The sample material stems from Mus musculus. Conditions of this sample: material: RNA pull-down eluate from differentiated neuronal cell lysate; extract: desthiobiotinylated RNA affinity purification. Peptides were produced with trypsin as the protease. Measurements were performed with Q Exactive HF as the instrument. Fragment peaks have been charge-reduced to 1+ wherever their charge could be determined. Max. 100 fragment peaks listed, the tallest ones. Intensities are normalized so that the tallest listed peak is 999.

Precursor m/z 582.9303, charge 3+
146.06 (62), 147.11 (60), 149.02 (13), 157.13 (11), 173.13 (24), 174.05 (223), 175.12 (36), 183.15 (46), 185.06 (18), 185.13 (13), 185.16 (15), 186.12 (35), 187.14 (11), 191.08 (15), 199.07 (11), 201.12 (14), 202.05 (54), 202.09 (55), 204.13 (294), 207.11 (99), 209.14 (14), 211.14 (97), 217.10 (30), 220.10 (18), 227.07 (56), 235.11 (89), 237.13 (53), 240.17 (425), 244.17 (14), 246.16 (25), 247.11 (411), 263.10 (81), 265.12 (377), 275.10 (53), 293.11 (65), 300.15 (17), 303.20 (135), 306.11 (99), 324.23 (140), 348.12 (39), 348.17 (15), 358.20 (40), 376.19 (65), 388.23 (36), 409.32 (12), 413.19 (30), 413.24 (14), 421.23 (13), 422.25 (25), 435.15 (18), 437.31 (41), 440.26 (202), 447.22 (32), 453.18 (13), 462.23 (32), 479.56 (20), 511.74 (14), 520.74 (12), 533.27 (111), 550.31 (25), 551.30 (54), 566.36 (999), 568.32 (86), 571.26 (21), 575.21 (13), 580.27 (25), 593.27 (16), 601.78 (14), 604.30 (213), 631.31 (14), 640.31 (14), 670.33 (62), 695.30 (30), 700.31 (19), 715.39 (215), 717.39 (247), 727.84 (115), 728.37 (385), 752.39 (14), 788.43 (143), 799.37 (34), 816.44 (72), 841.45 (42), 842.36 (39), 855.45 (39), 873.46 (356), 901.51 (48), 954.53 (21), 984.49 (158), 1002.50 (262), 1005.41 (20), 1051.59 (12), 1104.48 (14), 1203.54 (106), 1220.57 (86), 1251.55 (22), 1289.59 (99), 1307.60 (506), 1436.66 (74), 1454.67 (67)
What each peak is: 147.11 -> y1; 204.13 -> y2; 303.20 -> y3; 440.26 -> y4; 568.32 -> y5; 715.39 -> y6; 358.20 -> y6 2+; 816.44 -> y7; 873.46 -> y8; 1002.50 -> y9; 1220.57 -> y10; 1307.60 -> y11; 1454.67 -> y12; 727.84 -> y12 2+; 293.11 -> b2; 186.12 -> y2-H2O; 422.25 -> y4-H2O; 551.30 -> y5-NH3; 855.45 -> y8-H2O; 984.49 -> y9-H2O; 1203.54 -> y10-NH3; 601.78 -> y10-H2O 2+; 1289.59 -> y11-H2O; 1436.66 -> y12-H2O; 275.10 -> b2-H2O; 265.12 -> a2; 413.19 -> internal FQH; 435.15 -> internal SW[Dioxidation]E; 453.18 -> internal FSW[Dioxidation]
Peptide call: EYFSW[Dioxidation]EGTFQHVGK (prob. 90%)
Formula: C81H107N19O25; Calculated monoisotopic mass: 1745.7685 Da; Precursor error: +0.3 ppm; Matched intensity: 41%; Bond coverage: 12 of 13; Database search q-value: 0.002; Source protein: Elongation factor 1-gamma (Eef1g, Q9D8N0); Residues: 415-428; Taxon: Mus musculus; Measured neutral mass: 1745.769 Da